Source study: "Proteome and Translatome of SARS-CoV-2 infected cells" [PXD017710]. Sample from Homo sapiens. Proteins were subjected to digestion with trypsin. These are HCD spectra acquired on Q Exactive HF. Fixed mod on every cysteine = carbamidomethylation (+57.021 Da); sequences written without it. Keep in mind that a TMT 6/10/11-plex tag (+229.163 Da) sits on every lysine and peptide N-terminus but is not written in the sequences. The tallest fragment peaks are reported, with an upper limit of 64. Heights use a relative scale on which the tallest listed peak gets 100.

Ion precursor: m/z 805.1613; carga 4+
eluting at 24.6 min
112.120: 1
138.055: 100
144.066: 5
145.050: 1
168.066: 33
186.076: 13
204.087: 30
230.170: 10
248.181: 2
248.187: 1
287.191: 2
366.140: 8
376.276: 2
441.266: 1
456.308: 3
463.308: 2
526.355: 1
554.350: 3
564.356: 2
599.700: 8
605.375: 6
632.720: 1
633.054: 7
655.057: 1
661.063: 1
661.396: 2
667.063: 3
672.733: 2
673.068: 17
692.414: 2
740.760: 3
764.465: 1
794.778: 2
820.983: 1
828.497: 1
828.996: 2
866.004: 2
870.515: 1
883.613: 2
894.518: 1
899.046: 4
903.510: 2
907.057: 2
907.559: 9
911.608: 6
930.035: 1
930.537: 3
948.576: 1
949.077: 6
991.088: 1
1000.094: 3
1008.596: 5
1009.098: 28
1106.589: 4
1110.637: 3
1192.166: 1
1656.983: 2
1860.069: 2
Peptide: GPGIKPNQTSK, glycosylated (about 1404 Da of glycan, composition uncertain) [90%]
Measured neutral mass: 3216.616 Da
Fragment matches: {"376.276": "y1", "463.308": "y2", "564.356": "y3", "692.414": "y4", "903.510": "y6", "764.465": "y10^2+", "287.191": "b1", "441.266": "b3", "554.350": "b4", "911.608": "b5", "456.308": "b5^2+", "526.355": "a4", "883.613": "a5", "138.055": "oxonium HexNAc fragment", "144.066": "oxonium HexNAc fragment", "168.066": "oxonium HexNAc-2H2O", "186.076": "oxonium HexNAc-H2O", "204.087": "oxonium HexNAc", "366.140": "oxonium HexHexNAc", "605.375": "Y0^3+", "673.068": "Y1^3+", "740.760": "Y2^3+", "794.778": "Y3^3+", "907.559": "Y0^2+", "1009.098": "Y1^2+", "1110.637": "Y2^2+", "230.170": "tag ion"}